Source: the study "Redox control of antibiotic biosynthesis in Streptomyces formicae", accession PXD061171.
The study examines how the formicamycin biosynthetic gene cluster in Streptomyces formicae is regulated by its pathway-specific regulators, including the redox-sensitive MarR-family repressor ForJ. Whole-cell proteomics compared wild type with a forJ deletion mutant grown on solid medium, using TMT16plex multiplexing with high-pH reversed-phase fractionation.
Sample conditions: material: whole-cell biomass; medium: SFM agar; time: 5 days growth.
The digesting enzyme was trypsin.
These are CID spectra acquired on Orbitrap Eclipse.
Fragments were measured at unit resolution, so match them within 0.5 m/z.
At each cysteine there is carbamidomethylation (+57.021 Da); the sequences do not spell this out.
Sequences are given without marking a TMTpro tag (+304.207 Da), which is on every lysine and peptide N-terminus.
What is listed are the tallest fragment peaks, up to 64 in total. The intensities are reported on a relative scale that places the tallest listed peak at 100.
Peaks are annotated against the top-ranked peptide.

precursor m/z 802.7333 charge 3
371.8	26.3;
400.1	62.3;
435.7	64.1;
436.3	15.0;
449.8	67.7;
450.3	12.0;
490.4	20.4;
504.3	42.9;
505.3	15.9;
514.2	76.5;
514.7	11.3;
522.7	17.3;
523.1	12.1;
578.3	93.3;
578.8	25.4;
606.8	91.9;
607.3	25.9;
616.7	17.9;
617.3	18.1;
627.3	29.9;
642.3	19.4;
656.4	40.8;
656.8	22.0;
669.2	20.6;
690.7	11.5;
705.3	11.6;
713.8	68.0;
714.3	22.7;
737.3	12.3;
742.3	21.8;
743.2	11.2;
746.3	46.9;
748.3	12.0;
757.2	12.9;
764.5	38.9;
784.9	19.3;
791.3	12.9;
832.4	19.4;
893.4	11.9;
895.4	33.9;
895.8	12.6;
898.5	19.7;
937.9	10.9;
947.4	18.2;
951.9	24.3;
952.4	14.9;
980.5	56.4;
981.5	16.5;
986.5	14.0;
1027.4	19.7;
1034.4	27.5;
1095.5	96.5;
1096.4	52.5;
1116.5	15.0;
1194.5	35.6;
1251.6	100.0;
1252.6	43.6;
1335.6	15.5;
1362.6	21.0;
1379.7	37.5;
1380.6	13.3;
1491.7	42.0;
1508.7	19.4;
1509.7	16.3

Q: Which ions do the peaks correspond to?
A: 504.3 -> y4, 617.3 -> y5 +L, 764.5 -> y6 +F, 893.4 -> y7 +E, 980.5 -> y8 +S, 1095.5 -> y9 +D, 1194.5 -> y10 +V, 1251.6 -> y11 +G, 1379.7 -> y12 +Q, 690.7 -> y12++, 1508.7 -> y13 +E, 490.4 -> b3 +GGA, 627.3 -> b4 +H, 742.3 -> b5 +D, 371.8 -> b5++, 400.1 -> b6++ +G, 898.5 -> b7 +V, 449.8 -> b7++, 1027.4 -> b8 +E, 514.2 -> b8++, 578.3 -> b9++ +Q, 606.8 -> b10++ +G, 656.4 -> b11++ +V, 713.8 -> b12++ +D, 757.2 -> b13++ +S, 895.4 -> b15++ +EF, 951.9 -> b16++ +L, 1116.5 -> b19++ +SLE, 1362.6 -> y12-NH3, 705.3 -> b12-NH3++ or b12-H2O++, 505.3 -> y4 13C, 743.2 -> b5 13C, 981.5 -> y8 13C, 1096.4 -> y9 13C, 1252.6 -> y11 13C, 1380.6 -> y12 13C, 1509.7 -> y13 13C

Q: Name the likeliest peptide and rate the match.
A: GGAHDGVEQGVDSEFLSLER
Confidence in the match: 99%
Other possibilities: none